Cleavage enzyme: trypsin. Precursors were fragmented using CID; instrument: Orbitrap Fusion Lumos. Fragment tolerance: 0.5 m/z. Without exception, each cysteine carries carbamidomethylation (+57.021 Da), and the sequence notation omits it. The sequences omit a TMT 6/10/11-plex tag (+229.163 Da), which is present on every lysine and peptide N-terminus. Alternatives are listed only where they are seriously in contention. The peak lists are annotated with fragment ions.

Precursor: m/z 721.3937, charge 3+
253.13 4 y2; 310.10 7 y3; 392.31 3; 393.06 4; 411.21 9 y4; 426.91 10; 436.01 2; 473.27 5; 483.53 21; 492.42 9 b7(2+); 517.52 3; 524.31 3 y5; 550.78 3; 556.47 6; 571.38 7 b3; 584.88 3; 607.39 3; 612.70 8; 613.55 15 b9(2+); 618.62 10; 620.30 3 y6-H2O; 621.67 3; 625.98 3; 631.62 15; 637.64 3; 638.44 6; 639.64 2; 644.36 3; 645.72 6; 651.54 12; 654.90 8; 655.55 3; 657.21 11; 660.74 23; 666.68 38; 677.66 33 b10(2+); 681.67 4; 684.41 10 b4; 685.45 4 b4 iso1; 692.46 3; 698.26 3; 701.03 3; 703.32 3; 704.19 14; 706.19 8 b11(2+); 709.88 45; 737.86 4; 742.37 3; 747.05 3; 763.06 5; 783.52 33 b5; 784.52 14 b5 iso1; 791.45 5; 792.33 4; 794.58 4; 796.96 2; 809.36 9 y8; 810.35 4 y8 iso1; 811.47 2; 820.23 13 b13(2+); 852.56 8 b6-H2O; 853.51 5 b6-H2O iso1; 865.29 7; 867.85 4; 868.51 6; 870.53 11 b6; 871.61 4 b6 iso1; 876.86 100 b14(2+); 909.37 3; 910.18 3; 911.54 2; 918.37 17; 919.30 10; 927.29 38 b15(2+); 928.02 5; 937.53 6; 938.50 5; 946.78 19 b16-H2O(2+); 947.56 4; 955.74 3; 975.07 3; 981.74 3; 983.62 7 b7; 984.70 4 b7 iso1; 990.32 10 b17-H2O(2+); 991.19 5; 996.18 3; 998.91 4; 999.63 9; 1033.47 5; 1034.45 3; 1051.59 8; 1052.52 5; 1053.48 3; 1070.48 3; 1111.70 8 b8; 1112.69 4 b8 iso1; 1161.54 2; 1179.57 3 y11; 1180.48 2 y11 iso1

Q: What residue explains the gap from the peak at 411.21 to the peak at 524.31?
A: Taking the difference yields 113.10, in agreement with leucine or isoleucine (L/I), residue mass 113.08.

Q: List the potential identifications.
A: IDLLVSLQNQGNNLTGSF
ID confidence: very strong, 99%

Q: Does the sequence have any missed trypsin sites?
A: None present.

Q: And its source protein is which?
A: Nuclear factor of activated T-cells 5 (NFAT5, O94916), residues 1514 to 1531.

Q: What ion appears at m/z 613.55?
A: The m/z 613.55 peak is b9(2+), meaning the first 9 residues (IDLLVSLQN), charge 2+.